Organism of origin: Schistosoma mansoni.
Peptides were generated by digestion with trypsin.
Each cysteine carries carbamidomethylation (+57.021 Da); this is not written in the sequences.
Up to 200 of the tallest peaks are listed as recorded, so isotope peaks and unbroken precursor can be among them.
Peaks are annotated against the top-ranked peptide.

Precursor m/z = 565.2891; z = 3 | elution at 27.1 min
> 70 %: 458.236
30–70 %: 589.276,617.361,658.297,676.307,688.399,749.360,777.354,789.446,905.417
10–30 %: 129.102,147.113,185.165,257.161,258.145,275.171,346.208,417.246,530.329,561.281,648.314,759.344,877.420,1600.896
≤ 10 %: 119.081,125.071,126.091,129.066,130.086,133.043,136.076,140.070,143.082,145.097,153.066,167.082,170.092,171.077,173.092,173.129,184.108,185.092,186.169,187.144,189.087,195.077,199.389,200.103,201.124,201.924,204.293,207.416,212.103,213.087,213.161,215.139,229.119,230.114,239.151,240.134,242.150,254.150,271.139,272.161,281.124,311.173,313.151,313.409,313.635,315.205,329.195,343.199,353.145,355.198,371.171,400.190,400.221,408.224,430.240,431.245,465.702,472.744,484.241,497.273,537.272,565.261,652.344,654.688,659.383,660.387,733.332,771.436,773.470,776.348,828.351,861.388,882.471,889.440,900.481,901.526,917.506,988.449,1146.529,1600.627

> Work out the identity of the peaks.
| m/z | ion |
|---|---|
| 147.113 | y1 |
| 275.171 | y2 |
| 346.208 | y3 |
| 417.246 | y4 |
| 530.329 | y5 |
| 617.361 | y6 |
| 688.399 | y7 |
| 789.446 | y8 |
| 917.506 | y9 |
| 329.195 | b3 |
| 458.236 | b4 |
| 589.276 | b5 |
| 676.307 | b6 |
| 777.354 | b7 |
| 905.417 | b8 |
| 129.102 | y1-H2O |
| 130.086 | y1-NH3 |
| 257.161 | y2-H2O |
| 258.145 | y2-NH3 |
| 400.221 | y4-NH3 |
| 771.436 | y8-H2O |
| 900.481 | y9-NH3 |
| 658.297 | b6-H2O |
| 759.344 | b7-H2O |
| 988.449 | b9-H2O |
| 1146.529 | b11-H2O |
| 430.240 | a4 |
| 561.281 | a5 |
| 648.314 | a6 |
| 749.360 | a7 |
| 877.420 | a8 |
| 143.082 | int(AA) |
| 145.097 | int(AT-CO) |
| 171.077 | int(ST-H2O) |
| 173.092 | int(AT) |
| 173.129 | int(SL-CO) |
| 189.087 | int(ST) |
| 200.103 | int(AQ) |
| 201.124 | int(SL) |
| 212.103 | int(TQ-H2O) |
| 230.114 | int(TQ) |
| 254.150 | int(ASL-H2O) |
| 271.139 | int(AAQ) |
| 272.161 | int(ASL) |
| 343.199 | int(ASLA) |
| 431.245 | a4 13C |

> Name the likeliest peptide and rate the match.
RATEMSTQTASLAAQK
Confidence: very strong, 99%

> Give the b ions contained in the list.
b3, b4, b5, b6, b7 and b8.

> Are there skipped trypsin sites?
1 found, after R1.

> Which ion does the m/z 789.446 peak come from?
m/z 789.446 is identified as y8, representing the last 8 residues (TASLAAQK), charge 1+.

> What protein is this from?
Paramyosin (A0A3Q0KIP4), residues 1698 to 1713 (not unique: other genes encoding it, 2).